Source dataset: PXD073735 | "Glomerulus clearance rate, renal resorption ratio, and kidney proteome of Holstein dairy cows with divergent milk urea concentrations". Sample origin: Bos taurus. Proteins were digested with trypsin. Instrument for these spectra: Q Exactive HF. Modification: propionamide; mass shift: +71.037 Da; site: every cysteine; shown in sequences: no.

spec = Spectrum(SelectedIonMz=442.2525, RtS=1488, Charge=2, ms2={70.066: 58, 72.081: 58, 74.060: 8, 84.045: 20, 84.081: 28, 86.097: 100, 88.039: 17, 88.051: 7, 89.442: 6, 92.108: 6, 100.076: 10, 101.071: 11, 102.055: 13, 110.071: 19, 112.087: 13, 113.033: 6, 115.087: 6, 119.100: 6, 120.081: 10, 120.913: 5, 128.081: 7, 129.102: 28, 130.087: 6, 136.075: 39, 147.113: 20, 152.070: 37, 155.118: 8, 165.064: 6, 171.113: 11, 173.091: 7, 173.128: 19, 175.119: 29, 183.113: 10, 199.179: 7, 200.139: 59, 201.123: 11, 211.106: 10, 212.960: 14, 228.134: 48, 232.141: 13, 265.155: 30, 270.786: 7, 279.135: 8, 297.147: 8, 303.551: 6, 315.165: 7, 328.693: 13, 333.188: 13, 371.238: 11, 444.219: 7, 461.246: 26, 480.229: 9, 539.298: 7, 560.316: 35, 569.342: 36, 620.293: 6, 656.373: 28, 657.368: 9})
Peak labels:
| m/z | ion |
|---|---|
| 70.066 | P immonium |
| 72.081 | V immonium |
| 74.060 | T immonium |
| 86.097 | L/I immonium |
| 112.087 | R-NH3 immonium |
| 173.128 | internal LS-CO |
| 175.119 | y1 |
| 183.113 | internal LS-H2O |
| 200.139 | a2 |
| 201.123 | internal LS |
| 211.106 | b2-NH3 |
| 228.134 | b2 |
| 315.165 | b3 |
| 328.693 | y6(2+) |
| 371.238 | y3 |
| 569.342 | y5 |
| 656.373 | y6 |
Candidate peptides:
1) NLSPTPVR (0.85)
2) something unlisted (0.15)
Mods: none
Monoisotopic mass: 882.4923 Da
Precursor mass error: -2.1 ppm
Matched intensity: 49%
Bonds covered: 4 of 7
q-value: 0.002
Stretches of unproven order: N1-L2, P4-T5, P6-V7